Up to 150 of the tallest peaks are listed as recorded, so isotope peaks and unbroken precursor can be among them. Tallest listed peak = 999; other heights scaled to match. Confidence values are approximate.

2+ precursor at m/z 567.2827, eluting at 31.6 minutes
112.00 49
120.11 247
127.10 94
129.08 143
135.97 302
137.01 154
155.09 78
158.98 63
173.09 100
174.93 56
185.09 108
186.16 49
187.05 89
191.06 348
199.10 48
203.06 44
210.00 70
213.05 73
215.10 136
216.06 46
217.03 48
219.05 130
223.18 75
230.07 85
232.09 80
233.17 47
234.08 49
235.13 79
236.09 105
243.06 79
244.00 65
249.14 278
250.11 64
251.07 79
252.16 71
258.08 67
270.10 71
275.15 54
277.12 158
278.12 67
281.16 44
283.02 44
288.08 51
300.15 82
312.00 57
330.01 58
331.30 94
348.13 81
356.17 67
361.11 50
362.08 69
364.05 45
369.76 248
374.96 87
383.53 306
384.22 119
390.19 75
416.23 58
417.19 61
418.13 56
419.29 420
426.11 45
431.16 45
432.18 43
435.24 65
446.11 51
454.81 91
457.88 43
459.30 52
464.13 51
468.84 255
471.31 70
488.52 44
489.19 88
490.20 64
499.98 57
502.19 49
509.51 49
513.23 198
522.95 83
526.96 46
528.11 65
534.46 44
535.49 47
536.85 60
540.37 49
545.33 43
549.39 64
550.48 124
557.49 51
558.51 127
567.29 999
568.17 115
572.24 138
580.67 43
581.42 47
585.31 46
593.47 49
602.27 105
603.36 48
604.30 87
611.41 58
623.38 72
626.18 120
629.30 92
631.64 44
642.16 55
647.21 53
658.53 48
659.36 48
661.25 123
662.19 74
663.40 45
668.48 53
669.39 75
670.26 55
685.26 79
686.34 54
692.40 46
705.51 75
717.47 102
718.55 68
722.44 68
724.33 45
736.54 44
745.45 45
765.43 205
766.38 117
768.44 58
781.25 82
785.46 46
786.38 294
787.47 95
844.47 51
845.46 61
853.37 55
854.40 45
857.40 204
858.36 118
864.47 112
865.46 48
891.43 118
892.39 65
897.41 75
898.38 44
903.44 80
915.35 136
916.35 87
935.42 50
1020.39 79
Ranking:
- AFETLTDSNK[+8.0142]	very high
Calculated monoisotopic mass: 1132.5492 Da
Precursor mass error: +1.5 ppm
Bonds covered: 7 of 9
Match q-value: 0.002
Species: Saccharomyces cerevisiae
Peak annotations: y1 at 155.09 | y3 at 356.17 | y4 at 471.31 | y5 at 572.24 | y6 at 685.26 | y7 at 786.38 | y8 at 915.35 | b2 at 219.05 | b3 at 348.13 | b3-18 at 330.01 | b4-18 at 431.16 | a2 at 191.06 | precursor-18(2+) at 558.51 | immonium F at 120.11 | y7 isotope at 787.47 | y8 isotope at 916.35

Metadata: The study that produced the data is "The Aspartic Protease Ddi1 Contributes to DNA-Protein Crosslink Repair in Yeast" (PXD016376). The sample material stems from Saccharomyces cerevisiae. The sample: material: chromatin fraction. enzyme=trypsin. The mass spectrometer used was Orbitrap Fusion, with HCD as the fragmentation method. Low-resolution MS/MS; allow 0.5 m/z on fragment masses.